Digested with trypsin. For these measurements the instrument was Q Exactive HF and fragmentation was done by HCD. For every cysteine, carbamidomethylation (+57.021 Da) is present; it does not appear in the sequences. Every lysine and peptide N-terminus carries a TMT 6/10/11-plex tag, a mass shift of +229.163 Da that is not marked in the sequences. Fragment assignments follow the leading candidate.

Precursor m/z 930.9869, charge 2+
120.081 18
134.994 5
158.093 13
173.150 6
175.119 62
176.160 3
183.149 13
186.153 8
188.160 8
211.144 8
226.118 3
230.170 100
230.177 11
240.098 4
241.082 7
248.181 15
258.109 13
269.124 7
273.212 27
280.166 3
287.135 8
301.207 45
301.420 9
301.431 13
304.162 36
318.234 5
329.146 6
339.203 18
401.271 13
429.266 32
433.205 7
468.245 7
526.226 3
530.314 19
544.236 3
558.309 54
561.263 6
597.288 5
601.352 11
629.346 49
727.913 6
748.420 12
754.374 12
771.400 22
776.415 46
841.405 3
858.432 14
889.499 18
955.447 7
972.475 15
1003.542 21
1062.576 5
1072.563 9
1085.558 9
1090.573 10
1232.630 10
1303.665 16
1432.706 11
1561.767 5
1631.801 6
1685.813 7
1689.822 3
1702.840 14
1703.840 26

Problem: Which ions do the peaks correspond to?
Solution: y1 +R at 175.12; y2 +E at 304.16; y3 +E at 433.21; y4 +Q at 561.26; y6 +PL at 771.40; y7 +S at 858.43; y8 +N at 972.48; y9 +L at 1085.56; y10 +F at 1232.63; y11 +A at 1303.67; y12 +E at 1432.71; b1 +A at 301.21; b2 +Q at 429.27; b3 +E at 558.31; b4 +A at 629.35; b5 +F at 776.42; b6 +L at 889.50; b7 +N at 1003.54; b8 +S at 1090.57; y1-NH3 at 158.09; y2-NH3 at 287.14; y4-NH3 at 544.24; y6-NH3 at 754.37; y7-NH3 at 841.41; y8-NH3 at 955.45; b8-H2O at 1072.56; a1 at 273.21; a2 at 401.27; a3 at 530.31; a4 at 601.35; a5 at 748.42; a8 at 1062.58; int PL-CO at 183.15; int PL at 211.14; int QE-H2O at 240.10; int QE at 258.11; int QEA at 329.15; int PLQ at 339.20; int PLQE at 468.25; int PLQEE at 597.29; imm(F) at 120.08; tag ion at 230.17

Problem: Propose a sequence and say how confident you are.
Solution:
- AQEAFLNSPLQEER [99%]

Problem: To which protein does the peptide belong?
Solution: Nuclear receptor coactivator 4 (Ncoa4, Q5U4H9), residues 576 to 589.

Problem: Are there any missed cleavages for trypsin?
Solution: No missed sites.

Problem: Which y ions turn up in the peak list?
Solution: y1, y2, y3, y4, y6, y7, y8, y9, y10, y11 and y12.

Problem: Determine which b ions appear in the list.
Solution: b1, b2, b3, b4, b5, b6, b7 and b8.